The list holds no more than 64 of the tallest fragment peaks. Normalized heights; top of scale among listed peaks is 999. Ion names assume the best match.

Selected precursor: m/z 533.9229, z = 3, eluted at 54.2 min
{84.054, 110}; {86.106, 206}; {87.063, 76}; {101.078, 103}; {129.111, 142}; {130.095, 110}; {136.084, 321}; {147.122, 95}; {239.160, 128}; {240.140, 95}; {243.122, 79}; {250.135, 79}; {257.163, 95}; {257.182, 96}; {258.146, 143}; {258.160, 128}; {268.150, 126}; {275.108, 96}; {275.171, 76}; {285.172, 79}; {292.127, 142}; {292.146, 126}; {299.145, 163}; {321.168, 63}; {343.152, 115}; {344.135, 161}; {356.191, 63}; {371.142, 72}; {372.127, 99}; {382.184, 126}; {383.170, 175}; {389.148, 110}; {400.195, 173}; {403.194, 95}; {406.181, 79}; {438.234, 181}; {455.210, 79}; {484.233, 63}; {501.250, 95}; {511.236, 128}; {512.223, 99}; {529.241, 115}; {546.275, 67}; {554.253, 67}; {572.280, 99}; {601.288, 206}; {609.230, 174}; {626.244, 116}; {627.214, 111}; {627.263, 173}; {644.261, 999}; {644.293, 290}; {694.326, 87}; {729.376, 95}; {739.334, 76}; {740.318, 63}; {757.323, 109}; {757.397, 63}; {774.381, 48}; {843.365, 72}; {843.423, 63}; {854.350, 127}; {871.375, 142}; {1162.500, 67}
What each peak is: 257.163 y2-H2O, 258.146 y2-NH3, 275.171 y2, 285.172 b2, 356.191 LNQ internal, 382.184 b3-H2O, 383.170 b3-NH3, 400.195 b3, 438.234 y3, 529.241 b4, 601.288 y4, 626.244 b5-H2O, 644.261 b5, 739.334 b6-H2O, 740.318 b6-NH3, 854.350 b7-NH3, 871.375 b7, 1162.500 b9
Rank 1: QRDEDLNQYYQK
Confidence in the match: 99%
Mods: none; Elemental formula: C68H102N20O25; Precursor mass error: +9.0 ppm; Protein: Lon protease (lon, P55995); Position in protein: 244-255; Observed mass: 1598.747 Da; Order not shown by the fragments: Q1-R2, L6-N7, Q11-K12

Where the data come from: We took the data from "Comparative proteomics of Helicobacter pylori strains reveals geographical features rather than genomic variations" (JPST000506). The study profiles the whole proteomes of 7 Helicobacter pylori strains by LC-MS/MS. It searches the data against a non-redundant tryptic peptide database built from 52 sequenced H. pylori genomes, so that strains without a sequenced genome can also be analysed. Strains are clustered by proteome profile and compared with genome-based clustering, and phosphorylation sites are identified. Conditions of this sample: organism: Helicobacter pylori. Protein cleavage by trypsin.